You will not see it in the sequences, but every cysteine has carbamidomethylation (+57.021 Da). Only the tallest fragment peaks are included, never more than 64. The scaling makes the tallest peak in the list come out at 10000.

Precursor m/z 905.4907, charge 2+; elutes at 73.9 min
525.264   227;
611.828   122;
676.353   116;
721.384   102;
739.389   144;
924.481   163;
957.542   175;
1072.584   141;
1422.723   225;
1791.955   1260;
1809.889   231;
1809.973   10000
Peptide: PGIEQTLNAANLEAAVAK - 0.90
PTMs: none
Molecular formula: C78H132N22O27
Monoisotopic mass: 1808.9632 Da
Precursor mass error: +2.0 ppm
Share of listed intensity explained: 86%
Bond coverage: 5 of 17
Protein match: RagB/SusD domain protein (Fjoh_0404, A5FMX2)
Location: 456-473
Taxon: Flavobacterium johnsoniae
Neutral mass: 1808.967 Da
Cleavage: one end was not made by the enzyme
Residues the ladder does not order: P1-Q5, T6-L7, A10-A14, A15-K18
Annotated peaks: precursor+ at 1809.973 | b5+ at 525.264 | b14+ at 1422.723 | y10+ at 957.542 | b9+ at 924.481 | b7+ at 739.389 | b7-H2O+ at 721.384

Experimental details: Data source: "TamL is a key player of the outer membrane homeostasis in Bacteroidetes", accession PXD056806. The biological material was derived from Flavobacterium johnsoniae. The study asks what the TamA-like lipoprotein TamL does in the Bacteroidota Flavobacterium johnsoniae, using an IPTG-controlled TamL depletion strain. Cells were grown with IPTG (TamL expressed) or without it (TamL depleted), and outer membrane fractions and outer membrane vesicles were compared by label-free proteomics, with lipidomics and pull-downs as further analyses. Sample details: medium: CYE medium. The digestion used trypsin. Tandem mass spectra were obtained on timsTOF Pro.